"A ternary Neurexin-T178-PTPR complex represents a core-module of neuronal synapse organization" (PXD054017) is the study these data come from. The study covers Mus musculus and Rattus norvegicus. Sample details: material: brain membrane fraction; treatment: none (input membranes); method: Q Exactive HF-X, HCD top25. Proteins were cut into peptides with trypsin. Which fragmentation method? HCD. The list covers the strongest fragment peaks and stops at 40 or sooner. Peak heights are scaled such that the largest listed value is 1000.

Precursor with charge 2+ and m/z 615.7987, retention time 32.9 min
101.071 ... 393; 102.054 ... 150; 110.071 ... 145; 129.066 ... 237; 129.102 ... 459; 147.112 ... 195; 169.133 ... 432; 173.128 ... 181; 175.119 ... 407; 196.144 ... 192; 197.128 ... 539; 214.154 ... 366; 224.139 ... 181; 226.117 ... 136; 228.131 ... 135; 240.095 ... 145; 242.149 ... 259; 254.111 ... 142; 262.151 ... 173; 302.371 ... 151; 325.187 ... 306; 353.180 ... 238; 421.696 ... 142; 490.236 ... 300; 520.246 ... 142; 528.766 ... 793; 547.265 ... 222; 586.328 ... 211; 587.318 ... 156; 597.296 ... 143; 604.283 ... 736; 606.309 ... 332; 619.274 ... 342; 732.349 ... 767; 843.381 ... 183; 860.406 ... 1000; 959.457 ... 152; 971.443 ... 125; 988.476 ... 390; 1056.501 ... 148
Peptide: SSPVQQGPGMSR, probability 0.99
Mods: none | Formula: C49H83N17O18S | Intensity explained: 58% | Cleavages seen: 8 of 11 | Neutral mass: 1229.583 Da | Order not fixed by the main ion series: P8-M10
Assigned peaks: y(8) at 860.41, y(10)++ at 528.77, y(7) at 732.35, y(6) at 604.28, int PV at 197.13, int PV-CO at 169.13, y(1) at 175.12, immonium Q at 101.07, int PVQ at 325.19, b(4)-H2O at 353.18, y(5) at 547.27, y(8)-NH3 at 843.38, y(2) at 262.15, y(9) at 959.46, y(10)-NH3++ at 520.25, b(3)-H2O at 254.11, y(8)-H2O++ at 421.70, int VQ at 228.13